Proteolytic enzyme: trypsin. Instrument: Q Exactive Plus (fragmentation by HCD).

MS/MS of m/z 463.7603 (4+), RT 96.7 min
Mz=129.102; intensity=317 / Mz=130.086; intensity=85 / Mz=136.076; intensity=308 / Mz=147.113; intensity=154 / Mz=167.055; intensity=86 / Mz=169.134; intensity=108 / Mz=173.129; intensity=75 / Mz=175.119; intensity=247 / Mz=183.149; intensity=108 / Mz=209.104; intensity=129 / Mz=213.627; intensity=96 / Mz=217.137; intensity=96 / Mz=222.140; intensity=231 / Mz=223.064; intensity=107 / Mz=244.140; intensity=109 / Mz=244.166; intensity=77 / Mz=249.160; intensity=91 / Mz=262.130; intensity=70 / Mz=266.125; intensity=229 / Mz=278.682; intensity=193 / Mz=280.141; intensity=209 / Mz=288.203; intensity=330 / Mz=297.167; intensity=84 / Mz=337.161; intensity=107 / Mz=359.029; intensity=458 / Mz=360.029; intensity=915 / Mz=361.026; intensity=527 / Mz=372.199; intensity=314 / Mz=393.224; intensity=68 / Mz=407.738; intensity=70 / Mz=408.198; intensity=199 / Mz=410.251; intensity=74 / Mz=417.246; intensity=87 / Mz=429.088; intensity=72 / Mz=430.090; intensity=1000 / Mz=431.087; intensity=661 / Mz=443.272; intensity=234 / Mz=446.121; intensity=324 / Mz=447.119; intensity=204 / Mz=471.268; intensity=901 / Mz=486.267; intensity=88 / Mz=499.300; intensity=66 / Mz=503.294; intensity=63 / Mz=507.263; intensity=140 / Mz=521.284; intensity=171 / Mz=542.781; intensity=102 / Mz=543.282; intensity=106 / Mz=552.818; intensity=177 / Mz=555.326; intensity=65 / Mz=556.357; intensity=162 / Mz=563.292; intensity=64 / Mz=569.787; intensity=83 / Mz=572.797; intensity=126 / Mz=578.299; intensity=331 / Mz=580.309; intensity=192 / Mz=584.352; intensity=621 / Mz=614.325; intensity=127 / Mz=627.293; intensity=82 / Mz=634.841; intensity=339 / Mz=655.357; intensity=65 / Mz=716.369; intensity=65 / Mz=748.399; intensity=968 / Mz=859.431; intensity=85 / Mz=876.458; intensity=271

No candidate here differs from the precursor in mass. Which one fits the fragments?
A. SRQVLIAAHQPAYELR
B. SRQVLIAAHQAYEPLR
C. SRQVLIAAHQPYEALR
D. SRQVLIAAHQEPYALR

A
Matched b and y ions: 15 for A, 13 for B, 13 for C and 13 for D.

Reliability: 0.99
Peak identities: immonium Y 136.08, y1+ 175.12, b2+ 244.14, int. AAH 280.14, y2+ 288.20, int. AHQ 337.16, b3+ 372.20, int. IAAH 393.22, int. AAHQ 408.20, y3+ 417.25, a4+ 443.27, b4+ 471.27, y8++ 507.26, y9++ 542.78, y9++ isotope 543.28, b10++ 552.82, a5+ 556.36, y10-NH3++ 569.79, y10++ 578.30, y4+ 580.31, b5+ 584.35, y11++ 634.84, y6+ 748.40, y7-NH3+ 859.43, y7+ 876.46